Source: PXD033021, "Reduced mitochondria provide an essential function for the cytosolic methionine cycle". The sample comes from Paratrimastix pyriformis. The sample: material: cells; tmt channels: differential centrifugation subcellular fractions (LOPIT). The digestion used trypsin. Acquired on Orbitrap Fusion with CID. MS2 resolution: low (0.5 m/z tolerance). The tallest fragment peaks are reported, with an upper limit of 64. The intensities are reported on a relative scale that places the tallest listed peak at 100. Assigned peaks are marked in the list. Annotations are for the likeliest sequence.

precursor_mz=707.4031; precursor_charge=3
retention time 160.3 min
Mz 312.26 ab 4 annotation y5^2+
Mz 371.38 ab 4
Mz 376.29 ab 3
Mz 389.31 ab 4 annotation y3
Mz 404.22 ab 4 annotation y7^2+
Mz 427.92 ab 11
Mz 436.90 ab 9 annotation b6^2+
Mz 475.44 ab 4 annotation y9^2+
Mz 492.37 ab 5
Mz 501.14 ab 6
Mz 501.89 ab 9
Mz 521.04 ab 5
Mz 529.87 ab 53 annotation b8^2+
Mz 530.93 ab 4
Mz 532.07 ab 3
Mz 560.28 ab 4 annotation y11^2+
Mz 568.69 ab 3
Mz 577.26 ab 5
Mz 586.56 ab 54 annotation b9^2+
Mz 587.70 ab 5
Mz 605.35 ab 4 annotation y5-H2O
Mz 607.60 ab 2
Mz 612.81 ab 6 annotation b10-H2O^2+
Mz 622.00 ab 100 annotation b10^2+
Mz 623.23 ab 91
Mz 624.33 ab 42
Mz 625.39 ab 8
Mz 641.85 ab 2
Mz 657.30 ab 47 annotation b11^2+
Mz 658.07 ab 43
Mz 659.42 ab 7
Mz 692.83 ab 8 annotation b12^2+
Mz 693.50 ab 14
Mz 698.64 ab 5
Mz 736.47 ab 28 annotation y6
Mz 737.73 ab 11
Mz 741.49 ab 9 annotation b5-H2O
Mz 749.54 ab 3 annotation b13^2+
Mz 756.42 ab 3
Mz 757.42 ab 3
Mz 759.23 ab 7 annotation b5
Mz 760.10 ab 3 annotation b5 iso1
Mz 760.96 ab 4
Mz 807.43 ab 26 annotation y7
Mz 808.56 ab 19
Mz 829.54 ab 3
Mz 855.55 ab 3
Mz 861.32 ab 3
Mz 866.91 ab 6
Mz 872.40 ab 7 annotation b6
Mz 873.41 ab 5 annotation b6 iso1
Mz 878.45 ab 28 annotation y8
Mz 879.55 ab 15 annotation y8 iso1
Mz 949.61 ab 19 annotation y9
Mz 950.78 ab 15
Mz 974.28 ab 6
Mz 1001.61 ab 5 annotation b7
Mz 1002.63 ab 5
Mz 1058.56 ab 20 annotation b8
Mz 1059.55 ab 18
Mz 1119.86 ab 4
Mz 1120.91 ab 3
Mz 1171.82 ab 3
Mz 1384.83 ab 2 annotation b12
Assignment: (tmt)-DLAETLEGLAAALPHTLR (0.99)
PTMs: a TMT 6/10/11-plex tag on the N-terminus
Elemental formula: C91[13C]4H159N24[15N]O29
Theoretical neutral mass: 2119.1840 Da
Intensity explained: 55%
Bond coverage: 10 of 17
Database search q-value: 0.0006
Observed mass: 2119.187 Da